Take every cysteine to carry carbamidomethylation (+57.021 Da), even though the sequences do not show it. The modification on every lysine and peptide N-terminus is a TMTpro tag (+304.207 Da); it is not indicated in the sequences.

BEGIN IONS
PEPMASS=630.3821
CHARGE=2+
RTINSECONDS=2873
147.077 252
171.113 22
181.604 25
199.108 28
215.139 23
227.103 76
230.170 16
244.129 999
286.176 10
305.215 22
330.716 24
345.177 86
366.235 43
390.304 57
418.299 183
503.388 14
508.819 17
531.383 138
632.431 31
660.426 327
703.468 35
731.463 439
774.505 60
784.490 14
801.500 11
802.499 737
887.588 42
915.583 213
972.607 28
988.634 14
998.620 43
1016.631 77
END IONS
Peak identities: y1 at 147.077, internal-TP-CO at 171.113, internal-TP at 199.108, internal-IT at 215.139, y2-NH3 at 227.103, y2 at 244.129, internal-AIT at 286.176, tag ion at 305.215, y3 at 345.177, a1 at 390.304, b1 at 418.299, a2 at 503.388, b2 at 531.383, a3 at 632.431, b3 at 660.426, a4 at 703.468, b4 at 731.463, a5 at 774.505, b5-H2O at 784.490, b5 at 802.499, a6 at 887.588, b6 at 915.583, a7 at 988.634, b7-H2O at 998.620, b7 at 1016.631
Proposed sequence: LLEAAITPQ
Probability: 99%
PTMs: only the fixed ones
Theoretical neutral mass: 1258.7457 Da
Precursor mass error: +3.1 ppm
Bonds covered: 8 of 8
Taxon: Mus musculus
Observed mass: 1258.750 Da
Peptide ends: one end was not made by the enzyme
Order taken from the database: none

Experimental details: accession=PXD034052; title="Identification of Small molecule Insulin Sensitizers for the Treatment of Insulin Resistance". In terms of species, the sample is from Mus musculus. Recorded for this sample: multiplex: pooled TMTpro-16plex channels of mixed experimental conditions. Protein digestion was performed with trypsin. For these measurements the instrument was Orbitrap Eclipse and fragmentation was done by HCD.